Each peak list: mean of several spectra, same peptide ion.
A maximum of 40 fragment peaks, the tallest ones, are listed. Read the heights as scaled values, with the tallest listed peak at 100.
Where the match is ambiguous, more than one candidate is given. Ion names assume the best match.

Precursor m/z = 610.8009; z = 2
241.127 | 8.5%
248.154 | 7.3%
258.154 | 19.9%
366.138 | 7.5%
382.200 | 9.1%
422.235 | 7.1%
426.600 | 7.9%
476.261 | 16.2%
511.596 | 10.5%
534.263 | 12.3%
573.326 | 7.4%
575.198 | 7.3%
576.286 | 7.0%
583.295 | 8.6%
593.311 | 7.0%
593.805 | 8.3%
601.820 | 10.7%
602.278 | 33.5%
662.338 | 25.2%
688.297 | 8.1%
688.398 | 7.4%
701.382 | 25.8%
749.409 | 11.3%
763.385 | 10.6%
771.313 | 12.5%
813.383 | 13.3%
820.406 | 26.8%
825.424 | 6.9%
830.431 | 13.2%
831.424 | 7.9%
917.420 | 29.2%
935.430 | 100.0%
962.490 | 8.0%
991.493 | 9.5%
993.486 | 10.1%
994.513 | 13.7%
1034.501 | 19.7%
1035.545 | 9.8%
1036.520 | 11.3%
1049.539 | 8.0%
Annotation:
mz,ion
248.15,y2 +TK
476.26,y4 +DL
662.34,y5 +W
763.39,y6 +T
382.20,y6²⁺
820.41,y7 +G
935.43,y8 +N[Deamidated]
1034.50,y9 +V
917.42,y8-H2O
258.15,a2
602.28,precursor-NH3²⁺
Sequences that fit:
1) WVN[Deamidated]GTWDLTK (0.99)
Modifications: deamidation on N3; Intensity explained: 51%; Cleavages seen: 7 of 9; Order not fixed by the main ion series: D7-L8, T9-K10

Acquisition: The sample originates from Zea mays. Fragmentation | CID.